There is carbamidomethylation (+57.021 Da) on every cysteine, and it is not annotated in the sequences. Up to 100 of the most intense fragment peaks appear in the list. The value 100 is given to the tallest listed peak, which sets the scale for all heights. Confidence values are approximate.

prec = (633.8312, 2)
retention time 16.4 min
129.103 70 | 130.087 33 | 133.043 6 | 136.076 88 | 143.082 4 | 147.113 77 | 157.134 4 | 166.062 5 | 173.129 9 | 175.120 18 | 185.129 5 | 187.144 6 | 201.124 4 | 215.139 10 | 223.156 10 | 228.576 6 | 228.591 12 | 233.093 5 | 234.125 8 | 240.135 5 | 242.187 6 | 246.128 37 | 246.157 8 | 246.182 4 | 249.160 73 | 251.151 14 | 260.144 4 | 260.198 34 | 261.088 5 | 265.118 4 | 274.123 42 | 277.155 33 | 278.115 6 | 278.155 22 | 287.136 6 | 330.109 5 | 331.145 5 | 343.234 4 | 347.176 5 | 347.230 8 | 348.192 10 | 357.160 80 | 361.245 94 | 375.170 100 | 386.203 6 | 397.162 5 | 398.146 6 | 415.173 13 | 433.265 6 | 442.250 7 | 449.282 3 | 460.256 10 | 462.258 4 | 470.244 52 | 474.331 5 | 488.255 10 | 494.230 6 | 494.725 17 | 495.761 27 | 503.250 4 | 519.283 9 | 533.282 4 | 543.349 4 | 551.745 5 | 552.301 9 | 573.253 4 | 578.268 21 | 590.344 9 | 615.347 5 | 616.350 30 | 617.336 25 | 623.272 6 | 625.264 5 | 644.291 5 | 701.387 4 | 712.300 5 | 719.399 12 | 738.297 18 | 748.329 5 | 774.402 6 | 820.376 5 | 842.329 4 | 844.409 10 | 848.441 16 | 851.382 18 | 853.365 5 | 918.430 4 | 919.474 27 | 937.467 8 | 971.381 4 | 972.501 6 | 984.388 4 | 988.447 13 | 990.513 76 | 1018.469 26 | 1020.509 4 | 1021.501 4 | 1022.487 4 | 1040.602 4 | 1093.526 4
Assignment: YLAAEEKDTVK
Reliability: almost certain, 99%
Close rivals: -
Mods: none | Precursor error: -2.0 ppm | Intensity explained: 36% | Bonds covered: 9 of 10 | Source protein: Centrosomal protein of 120 kDa (CEP120, Q8N960) | Location: 884-894 | Taxon: Homo sapiens | Observed mass: 1265.648 Da | Stretches of unproven order: E6-K7
Annotation: 129.103 = y1-H2O | 130.087 = y1-NH3 | 136.076 = immonium Y | 147.113 = y1 | 246.182 = y2 | 249.160 = a2 | 277.155 = b2 | 347.230 = y3 | 348.192 = b3 | 462.258 = y4 | 495.761 = y9 2+ | 552.301 = y10 2+ | 701.387 = y6-H2O | 719.399 = y6 | 848.441 = y7 | 919.474 = y8 | 972.501 = y9-H2O | 990.513 = y9

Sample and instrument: Sampled organism(s): Homo sapiens. Sample conditions: material: stress granule immunoprecipitate; genotype: FUS wild type; treatment: anti-GFP pull-down (GFP-G3BP1); stress: sodium arsenite 0.5 mM. Enzyme used for proteolysis: trypsin. How were the spectra acquired? On Orbitrap Exploris 480, using HCD.